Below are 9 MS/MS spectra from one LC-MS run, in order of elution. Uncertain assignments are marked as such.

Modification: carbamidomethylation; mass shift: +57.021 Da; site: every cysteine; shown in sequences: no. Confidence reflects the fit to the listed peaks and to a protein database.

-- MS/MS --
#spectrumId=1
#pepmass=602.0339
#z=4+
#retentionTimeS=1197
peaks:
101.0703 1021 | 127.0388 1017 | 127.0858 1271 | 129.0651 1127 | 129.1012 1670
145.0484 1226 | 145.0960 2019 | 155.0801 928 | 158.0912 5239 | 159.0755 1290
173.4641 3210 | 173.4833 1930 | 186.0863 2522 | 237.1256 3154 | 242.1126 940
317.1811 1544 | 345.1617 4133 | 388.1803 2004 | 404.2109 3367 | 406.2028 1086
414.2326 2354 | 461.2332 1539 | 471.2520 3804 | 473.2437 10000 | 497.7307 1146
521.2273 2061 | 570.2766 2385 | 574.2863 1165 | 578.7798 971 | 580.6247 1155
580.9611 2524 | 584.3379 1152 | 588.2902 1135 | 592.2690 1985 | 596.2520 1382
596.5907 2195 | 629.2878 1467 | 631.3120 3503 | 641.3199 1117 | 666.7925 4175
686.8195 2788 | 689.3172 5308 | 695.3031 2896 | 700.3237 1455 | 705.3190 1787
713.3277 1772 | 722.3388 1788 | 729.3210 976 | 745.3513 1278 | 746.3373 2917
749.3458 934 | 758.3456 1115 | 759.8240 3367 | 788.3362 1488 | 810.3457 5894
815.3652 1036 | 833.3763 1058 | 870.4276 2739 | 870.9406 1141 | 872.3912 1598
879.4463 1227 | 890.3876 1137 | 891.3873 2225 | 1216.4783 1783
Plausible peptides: unidentified

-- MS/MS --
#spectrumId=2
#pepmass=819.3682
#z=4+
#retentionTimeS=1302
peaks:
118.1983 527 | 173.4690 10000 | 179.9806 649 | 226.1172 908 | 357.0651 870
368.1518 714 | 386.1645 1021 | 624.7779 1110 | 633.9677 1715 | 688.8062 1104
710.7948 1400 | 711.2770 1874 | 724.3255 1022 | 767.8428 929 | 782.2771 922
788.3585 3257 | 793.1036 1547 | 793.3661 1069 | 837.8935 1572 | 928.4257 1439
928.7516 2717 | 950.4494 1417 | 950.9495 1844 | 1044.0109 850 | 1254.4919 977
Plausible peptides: unassigned

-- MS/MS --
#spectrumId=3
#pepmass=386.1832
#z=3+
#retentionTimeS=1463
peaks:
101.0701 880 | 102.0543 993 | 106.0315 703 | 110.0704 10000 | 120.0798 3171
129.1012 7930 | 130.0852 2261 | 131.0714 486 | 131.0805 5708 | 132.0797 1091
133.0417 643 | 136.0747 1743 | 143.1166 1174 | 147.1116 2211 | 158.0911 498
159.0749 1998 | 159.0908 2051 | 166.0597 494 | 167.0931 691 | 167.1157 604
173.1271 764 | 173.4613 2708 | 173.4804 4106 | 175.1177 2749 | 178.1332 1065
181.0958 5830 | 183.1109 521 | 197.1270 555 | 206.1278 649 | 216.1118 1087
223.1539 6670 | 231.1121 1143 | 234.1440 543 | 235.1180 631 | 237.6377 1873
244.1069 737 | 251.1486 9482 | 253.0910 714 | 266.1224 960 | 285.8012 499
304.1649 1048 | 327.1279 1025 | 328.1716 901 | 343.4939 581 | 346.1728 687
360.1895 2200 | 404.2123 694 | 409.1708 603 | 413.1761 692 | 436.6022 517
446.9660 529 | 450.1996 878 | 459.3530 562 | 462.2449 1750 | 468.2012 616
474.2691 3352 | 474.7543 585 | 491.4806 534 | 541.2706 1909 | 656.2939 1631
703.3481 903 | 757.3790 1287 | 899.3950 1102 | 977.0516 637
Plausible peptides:
1) SAVGWDHQEK, probability 0.90
Theoretical neutral mass: 1155.5309 Da
Intensity explained: 36%
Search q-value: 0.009
Protein match: Src substrate cortactin (H4Q32_014141, A0ABQ8LT24)
Marked peaks: 101.0701 (Q immonium), 102.0543 (E immonium), 110.0704 (H immonium), 129.1012 (y(1)-H2O), 130.0852 (y(1)-NH3), 131.0805 (a(2)), 147.1116 (y(1)), 159.0749 (b(2)), 159.0908 (W immonium), 404.2123 (y(3)), 413.1761 (y(6)-NH3 2+), 450.1996 (y(7) 2+), 541.2706 (y(4)), 656.2939 (y(5)), 899.3950 (y(7))

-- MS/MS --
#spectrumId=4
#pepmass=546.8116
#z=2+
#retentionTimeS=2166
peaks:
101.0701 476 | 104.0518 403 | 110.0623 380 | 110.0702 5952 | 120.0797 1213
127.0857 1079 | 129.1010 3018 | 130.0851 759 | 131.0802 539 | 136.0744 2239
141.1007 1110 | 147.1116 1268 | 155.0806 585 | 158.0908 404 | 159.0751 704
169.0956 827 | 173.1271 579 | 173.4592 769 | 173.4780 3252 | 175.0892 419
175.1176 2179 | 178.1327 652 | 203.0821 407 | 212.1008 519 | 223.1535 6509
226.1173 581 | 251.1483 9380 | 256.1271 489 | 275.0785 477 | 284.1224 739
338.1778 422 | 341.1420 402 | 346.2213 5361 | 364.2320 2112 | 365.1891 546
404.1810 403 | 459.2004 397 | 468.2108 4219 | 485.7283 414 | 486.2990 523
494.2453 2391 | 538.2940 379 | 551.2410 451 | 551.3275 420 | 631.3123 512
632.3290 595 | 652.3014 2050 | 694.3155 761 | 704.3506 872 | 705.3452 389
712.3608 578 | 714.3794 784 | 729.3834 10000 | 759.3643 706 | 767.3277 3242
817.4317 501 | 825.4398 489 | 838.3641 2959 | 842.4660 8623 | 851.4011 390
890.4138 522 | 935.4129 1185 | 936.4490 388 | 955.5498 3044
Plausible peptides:
1) HLLPVETQR, probability 0.85
2) something else, probability 0.15
Theoretical neutral mass: 1091.6087 Da
Intensity explained: 53%
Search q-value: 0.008
Protein match: Cytoplasmic dynein 1 heavy chain 1 (ROHU_035598, A0A498LJD8)
Marked peaks: 101.0701 (Q immonium), 110.0702 (H immonium), 158.0908 (y(1)-NH3), 175.1176 (y(1)), 223.1535 (a(2)), 251.1483 (b(2)), 346.2213 (b(3)-H2O), 364.2320 (b(3)), 538.2940 (precursor-NH3 2+), 632.3290 (y(5)), 712.3608 (y(6)-NH3), 729.3834 (y(6)), 825.4398 (y(7)-NH3), 842.4660 (y(7)), 955.5498 (y(8))
Further peaks fit a co-eluting peptide: TGPADTFNDR/2 at m/z 547.25, with 159.0751 (b(2)), 256.1271 (b(3)), 652.3014 (y(5)), 767.3277 (y(6)), 838.3641 (y(7)), 935.4129 (y(8))

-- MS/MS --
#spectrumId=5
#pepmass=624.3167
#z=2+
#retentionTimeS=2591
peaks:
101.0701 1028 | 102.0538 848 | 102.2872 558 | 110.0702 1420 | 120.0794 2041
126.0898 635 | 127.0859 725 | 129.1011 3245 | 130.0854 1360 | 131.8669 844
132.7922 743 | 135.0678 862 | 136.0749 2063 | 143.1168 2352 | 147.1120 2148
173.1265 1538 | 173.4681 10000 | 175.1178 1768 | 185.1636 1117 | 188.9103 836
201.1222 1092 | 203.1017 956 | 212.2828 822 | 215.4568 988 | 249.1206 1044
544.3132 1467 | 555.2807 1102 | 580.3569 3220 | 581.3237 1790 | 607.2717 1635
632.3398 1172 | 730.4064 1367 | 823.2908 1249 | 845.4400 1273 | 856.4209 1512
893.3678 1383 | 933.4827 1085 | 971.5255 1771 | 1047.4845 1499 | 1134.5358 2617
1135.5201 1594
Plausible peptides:
1) ISDSDSVLANAR, probability 0.90
Theoretical neutral mass: 1246.6153 Da
Intensity explained: 19%
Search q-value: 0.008
Protein match: Neural cell adhesion molecule L1 (H4Q32_024888, A0ABQ8KZH8)
Marked peaks: 173.1265 (a(2)), 175.1178 (y(1)), 201.1222 (b(2)), 544.3132 (y(5)), 730.4064 (y(7)), 845.4400 (y(8)), 1047.4845 (y(10)), 1134.5358 (y(11))

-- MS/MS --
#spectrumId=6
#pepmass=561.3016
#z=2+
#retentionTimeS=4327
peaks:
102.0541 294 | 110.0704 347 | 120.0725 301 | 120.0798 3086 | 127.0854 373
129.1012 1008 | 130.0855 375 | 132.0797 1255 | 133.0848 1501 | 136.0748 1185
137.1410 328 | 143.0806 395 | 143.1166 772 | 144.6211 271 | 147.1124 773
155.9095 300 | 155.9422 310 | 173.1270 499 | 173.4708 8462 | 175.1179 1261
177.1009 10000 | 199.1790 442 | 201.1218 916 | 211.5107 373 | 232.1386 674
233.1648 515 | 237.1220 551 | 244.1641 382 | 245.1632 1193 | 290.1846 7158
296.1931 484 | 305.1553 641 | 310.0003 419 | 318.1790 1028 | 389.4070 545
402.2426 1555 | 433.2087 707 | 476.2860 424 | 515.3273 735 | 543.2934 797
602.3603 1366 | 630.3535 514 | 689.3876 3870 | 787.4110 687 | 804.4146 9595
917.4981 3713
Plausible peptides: no confident match

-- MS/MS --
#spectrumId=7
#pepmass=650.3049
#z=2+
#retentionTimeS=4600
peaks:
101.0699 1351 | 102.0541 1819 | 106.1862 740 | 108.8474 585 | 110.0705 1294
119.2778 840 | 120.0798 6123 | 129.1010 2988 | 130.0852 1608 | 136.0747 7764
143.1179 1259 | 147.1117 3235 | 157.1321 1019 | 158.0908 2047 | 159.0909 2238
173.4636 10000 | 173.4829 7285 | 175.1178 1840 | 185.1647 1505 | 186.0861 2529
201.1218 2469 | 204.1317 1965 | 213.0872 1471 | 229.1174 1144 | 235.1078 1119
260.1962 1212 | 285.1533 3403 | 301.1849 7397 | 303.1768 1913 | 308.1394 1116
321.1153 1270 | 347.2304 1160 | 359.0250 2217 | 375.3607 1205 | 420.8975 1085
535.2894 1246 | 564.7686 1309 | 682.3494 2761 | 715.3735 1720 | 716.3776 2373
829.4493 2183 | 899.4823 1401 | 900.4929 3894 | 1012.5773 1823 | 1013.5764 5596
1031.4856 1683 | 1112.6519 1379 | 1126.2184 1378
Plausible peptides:
1) NGPDSFFSFPGK, probability 0.95
Theoretical neutral mass: 1298.5932 Da
Intensity explained: 26%
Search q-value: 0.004
Marked peaks: 120.0798 (F immonium), 129.1010 (y(1)-H2O), 130.0852 (y(1)-NH3), 147.1117 (y(1)), 204.1317 (y(2)), 301.1849 (y(3)), 535.2894 (y(5)), 564.7686 (y(10) 2+), 682.3494 (y(6)), 1031.4856 (y(9))

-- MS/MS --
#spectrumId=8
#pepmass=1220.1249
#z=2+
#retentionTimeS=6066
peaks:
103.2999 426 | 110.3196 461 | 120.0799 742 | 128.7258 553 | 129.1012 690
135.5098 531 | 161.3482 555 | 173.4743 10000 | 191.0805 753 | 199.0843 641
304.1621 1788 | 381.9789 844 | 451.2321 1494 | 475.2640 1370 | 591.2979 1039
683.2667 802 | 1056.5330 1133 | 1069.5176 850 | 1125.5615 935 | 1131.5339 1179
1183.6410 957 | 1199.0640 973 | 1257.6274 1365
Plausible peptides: unassigned

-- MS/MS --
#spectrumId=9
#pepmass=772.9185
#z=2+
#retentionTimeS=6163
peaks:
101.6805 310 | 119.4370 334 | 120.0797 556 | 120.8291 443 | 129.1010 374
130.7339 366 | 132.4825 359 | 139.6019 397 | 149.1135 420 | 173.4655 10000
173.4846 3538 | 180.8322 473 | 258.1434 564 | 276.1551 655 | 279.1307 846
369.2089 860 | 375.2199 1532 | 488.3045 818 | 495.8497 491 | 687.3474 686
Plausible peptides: not identified

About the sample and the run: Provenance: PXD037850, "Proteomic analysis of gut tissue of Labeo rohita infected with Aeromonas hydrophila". Taxon: Labeo rohita. Peptides were produced with trypsin as the protease. Instrument: Orbitrap Fusion, HCD.